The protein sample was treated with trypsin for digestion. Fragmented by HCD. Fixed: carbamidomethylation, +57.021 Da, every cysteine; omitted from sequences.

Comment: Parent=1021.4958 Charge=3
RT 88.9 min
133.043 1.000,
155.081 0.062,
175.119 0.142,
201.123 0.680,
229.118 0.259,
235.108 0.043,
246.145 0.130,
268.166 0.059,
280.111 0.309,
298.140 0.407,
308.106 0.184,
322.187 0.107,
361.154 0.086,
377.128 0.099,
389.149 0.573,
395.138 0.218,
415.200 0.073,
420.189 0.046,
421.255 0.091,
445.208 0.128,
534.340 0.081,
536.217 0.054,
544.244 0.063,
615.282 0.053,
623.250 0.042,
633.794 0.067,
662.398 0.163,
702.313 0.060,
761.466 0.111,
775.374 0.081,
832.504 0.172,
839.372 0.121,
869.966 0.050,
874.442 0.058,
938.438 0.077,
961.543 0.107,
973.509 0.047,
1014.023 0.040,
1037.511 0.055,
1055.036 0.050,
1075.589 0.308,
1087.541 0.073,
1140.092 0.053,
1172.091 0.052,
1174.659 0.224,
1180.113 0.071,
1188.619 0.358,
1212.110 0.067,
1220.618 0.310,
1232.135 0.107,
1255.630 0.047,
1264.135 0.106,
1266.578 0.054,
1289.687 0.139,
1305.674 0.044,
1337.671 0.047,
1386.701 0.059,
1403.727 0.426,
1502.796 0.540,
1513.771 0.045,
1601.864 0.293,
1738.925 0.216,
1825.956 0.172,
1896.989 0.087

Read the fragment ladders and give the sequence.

Precursor neutral mass is 3061.466 Da (m/z 1021.4958, charge state 3+).

The y ladder begins at 19.018 (water plus a proton) and is read from the C-terminus:
y1 175.119: +156.101 = R
y2 322.187: +147.068 = F
y3 421.255: +99.068 = V
y4 534.340: +113.085 = L/I
y5 662.398: +128.058 = Q
y6 761.466: +99.068 = V
y7 832.504: +71.038 = A
y8 961.543: +129.039 = E
y9 1075.589: +114.046 = N
y10 1174.659: +99.070 = V
y11 1289.687: +115.028 = D
y12 1403.727: +114.040 = N
y13 1502.796: +99.069 = V
y14 1601.864: +99.068 = V
y15 1738.925: +137.061 = H
y16 1825.956: +87.031 = S
y17 1896.989: +71.033 = A
The gap from the last y ion to the whole peptide (MH+) is 1165.48, which corresponds to unidentified residues

b ladder, read from the N-terminal end, beginning with a proton (1.007):
b2 229.118: +228.111 = a gap that could be D + L/I, or E + V, or M + P
b3 389.149: +160.031 = C(+57.02)
b4 536.217: +147.068 = F
b5 623.250: +87.033 = S

Joining the ladders at b 623.250 and y 1896.989: 543.24 = unidentified residues

Together the steps give (228.111 Da)CFS(543.24 Da)ASHVVNDVNEAVQLVFR, with each open stretch written as its mass. Read L as L or I.

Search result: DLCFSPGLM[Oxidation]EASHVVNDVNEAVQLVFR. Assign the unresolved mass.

DL accounts for the 228.111 gap (calc. 228.111).
PGLM[Oxidation]E accounts for the 543.24 gap (calc. 543.236).
Total: 3061.464 Da calculated, 3061.466 Da from the precursor.

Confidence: 99%
Explained peaks: 133.043 is Imm-C(cam); 155.081 is int. PG; 175.119 is y1; 201.123 is a2; 229.118 is b2; 235.108 is int. FS; 268.166 is int. PGL; 280.111 is int. CF-28; 308.106 is int. CF; 322.187 is y2; 361.154 is a3; 377.128 is int. CFS-18; 389.149 is b3; 395.138 is int. CFS; 415.200 is int. PGLM[Oxidation]; 421.255 is y3; 534.340 is y4; 536.217 is b4; 544.244 is int. PGLM[Oxidation]E; 615.282 is int. PGLM[Oxidation]EA; 623.250 is b5; 662.398 is y5; 761.466 is y6; 832.504 is y7; 869.966 is y15^2+; 961.543 is y8; 1075.589 is y9; 1140.092 is y21-64^2+; 1172.091 is y21^2+; 1174.659 is y10; 1188.619 is y22-64^2+; 1212.110 is y22-17^2+; 1220.618 is y22^2+; 1232.135 is y23-64^2+; 1255.630 is y23-17^2+; 1264.135 is y23^2+; 1289.687 is y11; 1305.674 is y24-64^2+; 1337.671 is y24^2+; 1386.701 is y12-17; 1403.727 is y12; 1502.796 is y13; 1601.864 is y14; 1738.925 is y15; 1825.956 is y16; 1896.989 is y17